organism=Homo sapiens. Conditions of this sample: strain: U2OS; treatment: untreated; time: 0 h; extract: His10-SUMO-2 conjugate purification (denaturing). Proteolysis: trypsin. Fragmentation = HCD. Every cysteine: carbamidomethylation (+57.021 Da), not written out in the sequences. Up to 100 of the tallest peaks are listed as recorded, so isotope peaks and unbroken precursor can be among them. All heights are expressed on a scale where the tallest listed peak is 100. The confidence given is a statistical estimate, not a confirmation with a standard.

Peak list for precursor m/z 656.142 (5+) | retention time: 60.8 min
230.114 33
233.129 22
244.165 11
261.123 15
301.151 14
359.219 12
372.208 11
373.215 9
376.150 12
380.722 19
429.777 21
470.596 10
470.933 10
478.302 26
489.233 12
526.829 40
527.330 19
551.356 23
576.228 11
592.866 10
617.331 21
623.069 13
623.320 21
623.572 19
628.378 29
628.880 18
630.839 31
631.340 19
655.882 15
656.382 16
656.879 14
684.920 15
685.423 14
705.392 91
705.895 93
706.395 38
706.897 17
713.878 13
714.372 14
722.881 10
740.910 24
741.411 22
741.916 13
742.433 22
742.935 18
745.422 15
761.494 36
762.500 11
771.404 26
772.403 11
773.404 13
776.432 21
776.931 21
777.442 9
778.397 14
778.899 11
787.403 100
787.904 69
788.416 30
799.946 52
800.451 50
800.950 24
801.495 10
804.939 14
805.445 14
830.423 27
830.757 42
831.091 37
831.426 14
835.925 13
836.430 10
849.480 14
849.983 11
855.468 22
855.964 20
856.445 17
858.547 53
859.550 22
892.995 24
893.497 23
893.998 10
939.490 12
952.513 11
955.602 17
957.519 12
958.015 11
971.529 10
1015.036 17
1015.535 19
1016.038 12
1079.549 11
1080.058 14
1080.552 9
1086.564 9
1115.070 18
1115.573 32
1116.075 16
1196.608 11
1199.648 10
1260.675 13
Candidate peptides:
- [Carbamyl]-KKPDYLPYAEDESVDDLAQQKPRSILSK, 98%
Mods: carbamylation on the N-terminus
Intensity explained: 33%
Protein: U4/U6.U5 tri-snRNP-associated protein 1 (SART1, O43290)
Organism: Homo sapiens
Observed mass: 3275.674 Da
Peak identities:
592.866 → y10(2+)
628.378 → y11(2+) +A
684.920 → y12(2+) +L
742.433 → y13(2+) +D
799.946 → y14(2+) +D
849.480 → y15(2+) +V
892.995 → y16(2+) +S
957.519 → y17(2+) +E
1015.036 → y18(2+) +D
1079.549 → y19(2+) +E
1115.070 → y20(2+) +A
1196.608 → y21(2+) +Y
830.423 → y22(3+) +P
771.404 → b6-17
376.150 → internal-PDY
489.233 → internal-PDYL
576.228 → internal-PYAED
628.880 → y11(2+) iso1
685.423 → y12(2+) iso1
742.935 → y13(2+) iso1
772.403 → b6-17 iso1
800.451 → y14(2+) iso1
800.950 → y14(2+) iso2
830.757 → y22(3+) iso1
831.091 → y22(3+) iso2
831.426 → y22(3+) iso3
849.983 → y15(2+) iso1
893.497 → y16(2+) iso1
893.998 → y16(2+) iso2
958.015 → y17(2+) iso1
1015.535 → y18(2+) iso1
1016.038 → y18(2+) iso2
1080.058 → y19(2+) iso1
1080.552 → y19(2+) iso2
1115.573 → y20(2+) iso1
1116.075 → y20(2+) iso2